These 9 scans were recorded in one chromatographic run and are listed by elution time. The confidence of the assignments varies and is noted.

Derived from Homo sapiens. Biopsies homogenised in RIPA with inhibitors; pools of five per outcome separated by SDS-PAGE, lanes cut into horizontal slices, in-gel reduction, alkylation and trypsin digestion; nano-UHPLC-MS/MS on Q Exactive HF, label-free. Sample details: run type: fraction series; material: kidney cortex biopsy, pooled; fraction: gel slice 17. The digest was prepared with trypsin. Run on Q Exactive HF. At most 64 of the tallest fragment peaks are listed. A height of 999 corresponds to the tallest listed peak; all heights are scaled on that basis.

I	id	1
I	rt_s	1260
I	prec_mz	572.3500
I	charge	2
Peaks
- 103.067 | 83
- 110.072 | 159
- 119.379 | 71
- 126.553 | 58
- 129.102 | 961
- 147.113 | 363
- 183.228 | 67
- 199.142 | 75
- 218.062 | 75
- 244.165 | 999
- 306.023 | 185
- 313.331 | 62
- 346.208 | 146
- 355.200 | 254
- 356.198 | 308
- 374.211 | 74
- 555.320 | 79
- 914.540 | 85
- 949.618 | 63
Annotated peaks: no assignments
Rank 1: none found

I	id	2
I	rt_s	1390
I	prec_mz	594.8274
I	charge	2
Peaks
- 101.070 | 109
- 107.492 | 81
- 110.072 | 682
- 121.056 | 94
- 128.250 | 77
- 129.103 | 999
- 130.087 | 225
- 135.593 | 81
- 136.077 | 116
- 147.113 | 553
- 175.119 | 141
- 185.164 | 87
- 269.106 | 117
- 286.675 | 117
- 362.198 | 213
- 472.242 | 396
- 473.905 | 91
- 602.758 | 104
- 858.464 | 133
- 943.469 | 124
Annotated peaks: no assignments
Rank 1: no confident match

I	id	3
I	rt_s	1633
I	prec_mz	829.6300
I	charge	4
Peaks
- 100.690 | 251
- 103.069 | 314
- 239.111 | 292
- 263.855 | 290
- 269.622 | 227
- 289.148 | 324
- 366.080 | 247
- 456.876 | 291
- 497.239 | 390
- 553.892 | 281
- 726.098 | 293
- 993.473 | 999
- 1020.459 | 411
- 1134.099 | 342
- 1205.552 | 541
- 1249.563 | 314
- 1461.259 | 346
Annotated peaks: no assignments
Rank 1: unassigned

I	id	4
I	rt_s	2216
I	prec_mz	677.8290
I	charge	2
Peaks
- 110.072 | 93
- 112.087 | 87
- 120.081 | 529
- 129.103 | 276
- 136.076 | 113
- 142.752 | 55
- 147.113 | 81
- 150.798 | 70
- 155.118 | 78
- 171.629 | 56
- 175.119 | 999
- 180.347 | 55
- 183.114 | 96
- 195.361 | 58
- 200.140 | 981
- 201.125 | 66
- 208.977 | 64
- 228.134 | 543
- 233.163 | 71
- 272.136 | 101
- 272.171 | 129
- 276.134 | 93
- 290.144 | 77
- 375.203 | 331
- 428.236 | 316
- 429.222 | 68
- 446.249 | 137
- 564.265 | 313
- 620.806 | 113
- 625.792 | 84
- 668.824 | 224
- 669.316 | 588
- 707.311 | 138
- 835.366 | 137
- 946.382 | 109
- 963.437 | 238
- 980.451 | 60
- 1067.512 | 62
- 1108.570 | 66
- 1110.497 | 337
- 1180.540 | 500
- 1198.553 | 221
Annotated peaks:
- 112.087: Imm-R-NH3
- 120.081: Imm-F
- 136.076: Imm-Y
- 175.119: y1
- 200.140: a2
- 228.134: b2
- 272.136: y2-H2O
- 276.134: int FQ
- 290.144: y2
- 375.203: b3
- 428.236: y3-H2O
- 429.222: y3-NH3
- 446.249: y3
- 564.265: y8 2+
- 620.806: y9 2+
- 668.824: prec-H2O 2+
- 669.316: prec-NH3 2+
- 707.311: y5-NH3
- 835.366: y6-NH3
- 963.437: y7-NH3
- 980.451: y7
- 1110.497: y8-NH3
- 1180.540: b9
Rank 1: NLFQQYDRDR
Match probability: 0.90
Precursor mass error: +0.7 ppm
Backbone bonds with an ion: 6 of 9
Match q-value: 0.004
From protein: Peflin (PEF1, Q9UBV8)
Location: 188-197
Order taken from the database: Q4-D7

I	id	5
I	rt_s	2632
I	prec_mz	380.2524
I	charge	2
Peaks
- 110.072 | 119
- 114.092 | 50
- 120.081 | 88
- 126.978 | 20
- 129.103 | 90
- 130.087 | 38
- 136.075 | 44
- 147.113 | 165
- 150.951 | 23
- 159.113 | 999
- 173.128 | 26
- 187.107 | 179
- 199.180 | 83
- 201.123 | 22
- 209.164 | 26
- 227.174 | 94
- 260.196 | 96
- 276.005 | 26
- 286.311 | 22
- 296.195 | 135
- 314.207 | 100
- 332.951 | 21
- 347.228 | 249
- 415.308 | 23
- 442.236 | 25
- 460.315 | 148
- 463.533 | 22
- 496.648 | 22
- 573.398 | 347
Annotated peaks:
- 129.103: y1-H2O
- 130.087: y1-NH3
- 147.113: y1
- 159.113: a2
- 173.128: int IS-CO
- 187.107: b2
- 199.180: int LI-CO
- 201.123: int IS
- 227.174: int LI
- 260.196: y2
- 296.195: int LIS-H2O
- 314.207: int LIS
- 347.228: y3
- 460.315: y4
- 573.398: y5
Rank 1: SVLISLK
Match probability: 0.85
Precursor mass error: +0.1 ppm
Backbone bonds with an ion: 5 of 6
Order taken from the database: S1-V2

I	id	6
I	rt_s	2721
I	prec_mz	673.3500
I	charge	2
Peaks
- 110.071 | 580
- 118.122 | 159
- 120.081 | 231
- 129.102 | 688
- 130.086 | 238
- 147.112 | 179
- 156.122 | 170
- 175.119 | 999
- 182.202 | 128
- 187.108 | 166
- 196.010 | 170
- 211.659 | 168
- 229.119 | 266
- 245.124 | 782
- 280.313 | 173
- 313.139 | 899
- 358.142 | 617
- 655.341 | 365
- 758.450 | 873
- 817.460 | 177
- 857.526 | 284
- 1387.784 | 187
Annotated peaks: no assignments
Rank 1: not identified

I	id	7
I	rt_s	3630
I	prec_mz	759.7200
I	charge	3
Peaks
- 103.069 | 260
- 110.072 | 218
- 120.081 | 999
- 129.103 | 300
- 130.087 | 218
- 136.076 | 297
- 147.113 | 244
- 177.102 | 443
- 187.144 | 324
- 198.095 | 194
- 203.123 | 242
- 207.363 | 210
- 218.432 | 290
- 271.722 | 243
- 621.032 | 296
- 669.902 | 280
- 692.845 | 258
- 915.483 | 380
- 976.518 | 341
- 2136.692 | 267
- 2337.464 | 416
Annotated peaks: no assignments
Rank 1: unidentified

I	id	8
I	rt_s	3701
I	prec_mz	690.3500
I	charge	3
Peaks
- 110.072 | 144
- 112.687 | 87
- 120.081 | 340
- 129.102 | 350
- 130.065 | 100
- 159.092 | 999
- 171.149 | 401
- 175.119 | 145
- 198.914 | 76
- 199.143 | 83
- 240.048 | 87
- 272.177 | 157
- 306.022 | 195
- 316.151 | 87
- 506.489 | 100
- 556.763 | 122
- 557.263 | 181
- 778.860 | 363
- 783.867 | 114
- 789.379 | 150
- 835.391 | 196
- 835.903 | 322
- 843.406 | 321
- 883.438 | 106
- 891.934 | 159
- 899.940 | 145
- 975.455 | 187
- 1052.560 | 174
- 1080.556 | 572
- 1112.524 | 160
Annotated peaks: no assignments
Rank 1: no peptide assigned

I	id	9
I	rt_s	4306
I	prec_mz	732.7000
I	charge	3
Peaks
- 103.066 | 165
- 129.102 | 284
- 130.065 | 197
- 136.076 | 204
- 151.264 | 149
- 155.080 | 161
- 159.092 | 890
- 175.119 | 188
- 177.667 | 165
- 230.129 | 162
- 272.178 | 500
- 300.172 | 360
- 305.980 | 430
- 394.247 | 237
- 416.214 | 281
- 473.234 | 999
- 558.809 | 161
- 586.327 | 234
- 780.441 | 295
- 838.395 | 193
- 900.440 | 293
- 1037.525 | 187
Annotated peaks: no assignments
Rank 1: unassigned